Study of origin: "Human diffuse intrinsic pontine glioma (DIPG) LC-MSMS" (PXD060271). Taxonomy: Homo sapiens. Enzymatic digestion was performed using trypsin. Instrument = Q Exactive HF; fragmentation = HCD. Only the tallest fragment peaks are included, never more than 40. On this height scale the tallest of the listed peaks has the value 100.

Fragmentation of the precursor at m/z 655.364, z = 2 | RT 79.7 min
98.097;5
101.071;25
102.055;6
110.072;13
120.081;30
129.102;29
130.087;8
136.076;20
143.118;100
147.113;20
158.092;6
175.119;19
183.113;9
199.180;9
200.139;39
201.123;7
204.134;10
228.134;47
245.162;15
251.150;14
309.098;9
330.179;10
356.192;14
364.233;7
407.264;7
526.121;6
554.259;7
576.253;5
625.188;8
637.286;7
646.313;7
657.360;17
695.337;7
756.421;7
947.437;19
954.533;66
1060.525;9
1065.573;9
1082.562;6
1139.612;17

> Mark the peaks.
imm. Q 101.07
imm. F 120.08
y1-H2O 129.10
y1-NH3 130.09
imm. Y 136.08
a1 143.12
y1 147.11
int. TV-H2O 183.11
a2 200.14
int. TV 201.12
b2 228.13
b3 356.19
y3 407.26
y5 657.36
int. PTVSYF 695.34
y6 756.42
y8 954.53
y9-NH3 1065.57
y10 1139.61

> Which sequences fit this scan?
{"[+57.0215]-IGQPTVSYFLK": 0.85, "another sequence or form": 0.15}

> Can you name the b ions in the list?
b2 and b3.

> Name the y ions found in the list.
y1, y3, y5, y6, y8 and y10.

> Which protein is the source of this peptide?
Large ribosomal subunit protein uL11m (MRPL11, Q9Y3B7), residues 82 to 92.